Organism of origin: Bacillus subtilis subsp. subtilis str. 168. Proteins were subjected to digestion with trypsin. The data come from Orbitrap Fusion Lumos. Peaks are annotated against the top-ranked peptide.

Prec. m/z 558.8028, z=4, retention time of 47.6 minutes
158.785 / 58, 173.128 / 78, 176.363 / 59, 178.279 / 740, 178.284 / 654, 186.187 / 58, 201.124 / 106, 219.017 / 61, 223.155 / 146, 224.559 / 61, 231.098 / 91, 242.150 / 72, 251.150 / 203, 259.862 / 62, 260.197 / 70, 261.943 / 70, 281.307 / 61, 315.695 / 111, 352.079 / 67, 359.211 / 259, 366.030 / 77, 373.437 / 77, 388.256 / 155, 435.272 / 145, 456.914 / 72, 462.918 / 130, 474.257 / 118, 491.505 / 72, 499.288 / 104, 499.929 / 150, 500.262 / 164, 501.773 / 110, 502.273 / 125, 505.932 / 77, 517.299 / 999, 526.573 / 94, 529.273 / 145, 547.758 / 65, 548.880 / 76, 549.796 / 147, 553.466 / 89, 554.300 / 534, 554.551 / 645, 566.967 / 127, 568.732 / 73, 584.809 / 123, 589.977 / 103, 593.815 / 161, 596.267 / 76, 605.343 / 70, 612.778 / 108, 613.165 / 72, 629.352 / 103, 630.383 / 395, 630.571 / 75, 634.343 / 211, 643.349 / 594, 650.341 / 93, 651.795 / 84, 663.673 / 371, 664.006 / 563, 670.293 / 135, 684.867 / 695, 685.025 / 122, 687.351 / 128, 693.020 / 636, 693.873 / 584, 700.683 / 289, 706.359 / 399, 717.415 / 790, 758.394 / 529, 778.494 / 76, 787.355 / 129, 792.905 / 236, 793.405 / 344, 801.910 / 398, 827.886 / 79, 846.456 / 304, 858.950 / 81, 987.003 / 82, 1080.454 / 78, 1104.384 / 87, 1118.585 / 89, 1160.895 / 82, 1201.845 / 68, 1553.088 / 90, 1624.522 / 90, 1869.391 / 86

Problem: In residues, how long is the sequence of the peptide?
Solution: 20 amino acid residues.

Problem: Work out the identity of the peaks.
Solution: 173.128 internal SI-CO, 201.124 internal SI, 223.155 a2, 231.098 internal TE, 242.150 internal QL, 251.150 b2, 260.197 y2, 315.695 y5^2+, 359.211 y6^2+, 388.256 y3, 435.272 b4, 462.918 b13^3+, 474.257 y8^2+, 499.288 y4-H2O, 501.773 b9^2+, 502.273 b9^2+ 13C, 505.932 b14^3+, 517.299 y4, 554.300 p-H2O^4+, 554.551 p-NH3^4+, 584.809 b11-H2O^2+, 593.815 b11^2+, 605.343 b6-H2O, 630.383 y5, 634.343 b12-H2O^2+, 643.349 b12^2+, 684.867 b13-H2O^2+, 693.873 b13^2+, 717.415 y6, 758.394 b14^2+, 792.905 b15-H2O^2+, 793.405 b15-H2O^2+ 13C, 801.910 b15^2+, 846.456 y7, 987.003 b18^2+

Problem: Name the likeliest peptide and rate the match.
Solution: {"HIIATSIEHPSVTESLEQLK": "firm"}

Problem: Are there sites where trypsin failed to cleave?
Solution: No missed sites.

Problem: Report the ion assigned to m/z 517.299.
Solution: That peak, m/z 517.299, is y4: the last 4 residues (EQLK), charge 1+.

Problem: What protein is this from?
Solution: Putative cysteine desulfurase IscS 2 (iscS2, O34874), residues 90 to 109.